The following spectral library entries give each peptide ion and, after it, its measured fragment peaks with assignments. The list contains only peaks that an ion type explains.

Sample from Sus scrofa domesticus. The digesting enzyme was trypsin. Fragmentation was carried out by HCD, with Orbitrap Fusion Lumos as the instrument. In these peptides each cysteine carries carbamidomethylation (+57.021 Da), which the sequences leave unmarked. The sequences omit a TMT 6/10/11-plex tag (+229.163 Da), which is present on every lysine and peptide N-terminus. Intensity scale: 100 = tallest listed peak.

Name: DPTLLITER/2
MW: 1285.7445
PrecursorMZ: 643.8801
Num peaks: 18
158.09 6 y1-17
175.12 33 y1
230.17 100 cleaved tag
294.18 10 int(PTL-18)
312.19 13 int(PTL)
345.20 41 b1
405.21 6 y3
414.26 5 a2
425.28 15 int(PTLL)
518.29 5 y4
543.30 13 b3
628.39 10 a4
656.38 32 b4
744.46 5 y6
769.47 30 b5
882.55 6 b6
924.55 6 y8-18
942.56 77 y8
Assignment confidence: confident, 99%

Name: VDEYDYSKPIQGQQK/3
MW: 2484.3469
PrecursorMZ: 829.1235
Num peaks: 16
136.08 4 Y immonium
230.17 100 cleaved tag
301.24 6 a1
329.24 5 b1
376.28 32 y1
444.27 15 b2
504.33 5 y2
573.31 8 b3
608.36 3 int(YSK)
689.41 6 y4
736.37 3 b4
800.45 3 y5-17
817.47 6 y5
851.40 18 b5
996.45 3 b6-18
1027.61 9 y7
Assignment confidence: confident, 99%